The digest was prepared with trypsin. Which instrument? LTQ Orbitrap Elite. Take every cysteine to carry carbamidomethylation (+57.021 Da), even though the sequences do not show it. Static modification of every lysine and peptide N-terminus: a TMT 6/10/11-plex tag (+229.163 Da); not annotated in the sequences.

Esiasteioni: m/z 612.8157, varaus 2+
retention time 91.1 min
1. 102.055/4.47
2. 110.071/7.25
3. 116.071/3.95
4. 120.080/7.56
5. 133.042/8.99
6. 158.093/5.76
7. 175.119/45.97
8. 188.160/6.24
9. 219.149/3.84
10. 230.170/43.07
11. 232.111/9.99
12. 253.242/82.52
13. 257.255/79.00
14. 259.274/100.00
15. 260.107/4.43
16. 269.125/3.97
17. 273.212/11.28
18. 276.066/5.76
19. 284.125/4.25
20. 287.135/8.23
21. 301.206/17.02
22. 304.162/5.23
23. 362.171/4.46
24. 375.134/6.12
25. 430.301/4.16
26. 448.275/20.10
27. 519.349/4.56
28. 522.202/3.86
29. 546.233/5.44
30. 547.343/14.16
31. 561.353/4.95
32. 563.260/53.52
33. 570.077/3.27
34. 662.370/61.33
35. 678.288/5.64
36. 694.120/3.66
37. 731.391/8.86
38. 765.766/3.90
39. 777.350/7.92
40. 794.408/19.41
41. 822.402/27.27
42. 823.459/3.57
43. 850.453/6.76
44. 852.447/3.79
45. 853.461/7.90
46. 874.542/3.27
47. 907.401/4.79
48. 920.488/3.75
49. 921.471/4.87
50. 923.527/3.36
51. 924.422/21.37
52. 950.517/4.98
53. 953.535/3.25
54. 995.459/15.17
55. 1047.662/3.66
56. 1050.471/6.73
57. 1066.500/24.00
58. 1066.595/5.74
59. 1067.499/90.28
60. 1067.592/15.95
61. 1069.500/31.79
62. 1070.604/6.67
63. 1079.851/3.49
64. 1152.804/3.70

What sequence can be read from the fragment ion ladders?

Taking the precursor at m/z 612.8157 with its charge of 2+, we get a neutral mass of 1223.617 Da.

y series | from C-terminus | start H2O + H+ (19.018):
y1 175.119: +156.101 = R
y2 304.162: +129.043 = E
y4 563.260: +259.098 = a gap that could be C(+57.02) + V, or M + Q
y5 678.288: +115.028 = D
y6 777.350: +99.062 = V
y7 924.422: +147.072 = F
Final y -> MH+: 300.20 = A with the terminal +229.16

b series, read from the N-terminus, starting from a proton (1.007):
b1 301.206: +300.199 = A with the terminal +229.16
b2 448.275: +147.069 = F
b3 547.343: +99.068 = V
b4 662.370: +115.027 = D
b5 822.402: +160.032 = C(+57.02)
b6 921.471: +99.069 = V
From: last b ion; to: whole peptide (MH+ - H2O); difference: 285.14 = a gap that could be E + R, or V + W

Match = AFVDCVER, mass (calc.) = 1223.617 Da.

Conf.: confident, 99%
Peak identities: 102.055: Imm-E, 120.080: Imm-F, 133.042: Imm-C(cam), 158.093: y_1-NH3, 175.119: y_1, 230.170: intact tag, 273.212: a_1, 287.135: y_2-NH3, 301.206: b_1, 304.162: y_2, 362.171: internal FVD, 375.134: internal VDC, 448.275: b_2, 519.349: a_3, 522.202: internal FVDC, 546.233: y_4-NH3, 547.343: b_3, 563.260: y_4, 662.370: b_4, 678.288: y_5, 777.350: y_6, 794.408: a_5, 822.402: b_5, 907.401: y_7-NH3, 921.471: b_6, 924.422: y_7